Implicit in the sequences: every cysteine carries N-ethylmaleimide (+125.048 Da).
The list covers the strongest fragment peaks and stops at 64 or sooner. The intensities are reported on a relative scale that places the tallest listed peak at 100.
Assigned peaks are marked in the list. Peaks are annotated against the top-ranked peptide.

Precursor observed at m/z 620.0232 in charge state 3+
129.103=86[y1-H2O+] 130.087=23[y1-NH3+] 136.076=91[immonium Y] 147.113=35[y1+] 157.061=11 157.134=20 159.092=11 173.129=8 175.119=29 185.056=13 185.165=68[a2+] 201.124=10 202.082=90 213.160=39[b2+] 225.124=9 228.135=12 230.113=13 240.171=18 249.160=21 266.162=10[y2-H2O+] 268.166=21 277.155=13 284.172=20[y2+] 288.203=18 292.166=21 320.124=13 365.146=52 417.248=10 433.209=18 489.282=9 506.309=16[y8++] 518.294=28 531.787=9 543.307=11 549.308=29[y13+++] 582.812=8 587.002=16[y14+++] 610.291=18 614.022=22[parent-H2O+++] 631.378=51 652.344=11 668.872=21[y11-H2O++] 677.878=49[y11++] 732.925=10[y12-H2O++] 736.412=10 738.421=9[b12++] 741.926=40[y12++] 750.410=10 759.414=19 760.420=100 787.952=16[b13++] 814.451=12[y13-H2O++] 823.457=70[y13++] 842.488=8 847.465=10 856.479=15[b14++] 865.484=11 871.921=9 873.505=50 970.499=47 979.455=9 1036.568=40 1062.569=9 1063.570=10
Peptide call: VLYKLDDLVRPYVHK
Est. probability: 99%
Other candidates: none in contention
Modified residues: none | Chemical formula: C88H140N22O22 | Calculated monoisotopic mass: 1857.0513 Da | Mass error: -1.9 ppm | Intensity explained: 43% | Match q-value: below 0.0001 | Measured neutral mass: 1857.048 Da

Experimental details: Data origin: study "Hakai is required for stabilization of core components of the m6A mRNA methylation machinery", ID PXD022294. Species: Drosophila melanogaster. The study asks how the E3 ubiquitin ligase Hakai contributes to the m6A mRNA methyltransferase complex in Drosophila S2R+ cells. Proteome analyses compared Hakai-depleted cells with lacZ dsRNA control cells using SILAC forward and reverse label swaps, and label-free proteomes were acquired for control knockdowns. Sample details: strain: S2R+; material: cells; genotype: control knockdown (lacZ dsRNA). enzyme=trypsin. The mass spectrometer used was Q Exactive Plus, with HCD as the fragmentation method.